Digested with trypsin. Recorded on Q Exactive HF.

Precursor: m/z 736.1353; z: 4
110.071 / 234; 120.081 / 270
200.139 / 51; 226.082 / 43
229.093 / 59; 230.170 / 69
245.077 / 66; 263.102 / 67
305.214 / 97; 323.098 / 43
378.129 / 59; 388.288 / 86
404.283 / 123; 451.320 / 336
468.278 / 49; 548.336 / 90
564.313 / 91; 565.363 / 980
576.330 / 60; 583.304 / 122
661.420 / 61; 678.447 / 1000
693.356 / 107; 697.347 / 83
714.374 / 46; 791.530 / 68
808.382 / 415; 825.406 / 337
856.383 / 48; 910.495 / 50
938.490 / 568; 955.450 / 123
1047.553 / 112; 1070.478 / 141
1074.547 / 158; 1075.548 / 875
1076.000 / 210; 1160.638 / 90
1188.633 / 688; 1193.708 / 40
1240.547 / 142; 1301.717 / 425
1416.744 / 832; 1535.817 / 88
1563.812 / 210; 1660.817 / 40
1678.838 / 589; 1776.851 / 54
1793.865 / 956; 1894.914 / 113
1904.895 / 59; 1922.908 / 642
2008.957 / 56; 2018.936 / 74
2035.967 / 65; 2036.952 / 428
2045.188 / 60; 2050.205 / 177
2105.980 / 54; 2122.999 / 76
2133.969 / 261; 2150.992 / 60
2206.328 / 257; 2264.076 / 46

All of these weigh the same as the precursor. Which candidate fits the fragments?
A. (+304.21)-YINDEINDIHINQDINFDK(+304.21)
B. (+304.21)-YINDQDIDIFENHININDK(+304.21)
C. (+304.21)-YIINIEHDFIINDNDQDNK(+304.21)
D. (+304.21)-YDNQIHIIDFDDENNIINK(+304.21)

D; (+304.21)-YDNQIHIIDFDDENNIINK(+304.21). Matched b and y fragment ions: 3 for A, 4 for B, 4 for C and 21 for D.

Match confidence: 0.99
Fragment ions: 110.071: imm(H) | 120.081: imm(F) | 229.093: NN internal | 245.077: DE internal | 263.102: DF internal | 305.214: whole tag | 378.129: DFD internal | 451.320: y1 | 468.278: b1 | 548.336: y2-NH3 | 565.363: y2 | 583.304: b2 | 661.420: y3-NH3 | 678.447: y3 | 697.347: b3 | 791.530: y4 | 808.382: b4-NH3 | 825.406: b4 | 910.495: a5 | 938.490: b5 | 1047.553: a6 | 1075.548: b6 | 1076.000: b15 2+ | 1160.638: a7 | 1188.633: b7 | 1301.717: b8 | 1416.744: b9 | 1535.817: a10 | 1563.812: b10 | 1660.817: b11-H2O | 1678.838: b11 | 1776.851: b12-NH3 | 1793.865: b12 | 1894.914: a13 | 1904.895: b13-H2O | 1922.908: b13 | 2008.957: a14 | 2018.936: b14-H2O | 2036.952: b14 | 2122.999: a15 | 2133.969: b15-NH3 | 2150.992: b15 | 2264.076: b16